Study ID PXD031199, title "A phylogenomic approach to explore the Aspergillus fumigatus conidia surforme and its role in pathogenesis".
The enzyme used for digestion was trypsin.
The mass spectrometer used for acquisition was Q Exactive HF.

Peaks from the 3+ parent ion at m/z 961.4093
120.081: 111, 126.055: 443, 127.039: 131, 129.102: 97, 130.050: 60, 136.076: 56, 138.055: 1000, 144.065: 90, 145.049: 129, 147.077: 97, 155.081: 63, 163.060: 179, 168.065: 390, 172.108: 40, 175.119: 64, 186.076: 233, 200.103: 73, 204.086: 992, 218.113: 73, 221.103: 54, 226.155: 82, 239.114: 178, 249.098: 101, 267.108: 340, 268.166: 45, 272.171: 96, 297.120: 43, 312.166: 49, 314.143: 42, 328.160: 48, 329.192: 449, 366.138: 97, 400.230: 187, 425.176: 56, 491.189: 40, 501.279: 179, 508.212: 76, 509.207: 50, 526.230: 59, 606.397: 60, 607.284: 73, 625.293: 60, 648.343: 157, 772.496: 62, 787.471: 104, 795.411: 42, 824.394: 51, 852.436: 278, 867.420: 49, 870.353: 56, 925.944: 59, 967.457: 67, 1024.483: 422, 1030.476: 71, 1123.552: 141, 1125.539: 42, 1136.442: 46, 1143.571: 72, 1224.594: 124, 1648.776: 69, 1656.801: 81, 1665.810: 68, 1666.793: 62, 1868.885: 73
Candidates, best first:
1. QAN(HexNAc2Hex5)QTVGDGFFTAPGR (0.90)
Modifications: an N-glycan of composition HexNAc2Hex5 on N3 | Formula: C118H184N24O59 | Monoisotopic mass: 2881.2135 Da | Intensity explained: 63% | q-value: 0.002
What each peak is: 120.081 [imm(F)] | 138.055 [ox HexNAc fragment] | 144.065 [ox HexNAc fragment] | 155.081 [internal PG] | 168.065 [ox HexNAc-2H2O] | 172.108 [a2] | 175.119 [y1] | 186.076 [ox HexNAc-H2O] | 200.103 [b2] | 204.086 [ox HexNAc] | 297.120 [b3-NH3] | 312.166 [y3-NH3] | 314.143 [b3] | 329.192 [y3] | 366.138 [ox HexHexNAc] | 400.230 [y4] | 425.176 [b4-NH3] | 501.279 [y5] | 526.230 [b5-NH3] | 625.293 [b6-NH3] | 648.343 [y6] | 795.411 [y7] | 852.436 [y8] | 967.457 [y9] | 1024.483 [y10] | 1123.552 [y11] | 1224.594 [y12] | 1665.810 [Y0] | 1868.885 [Y1]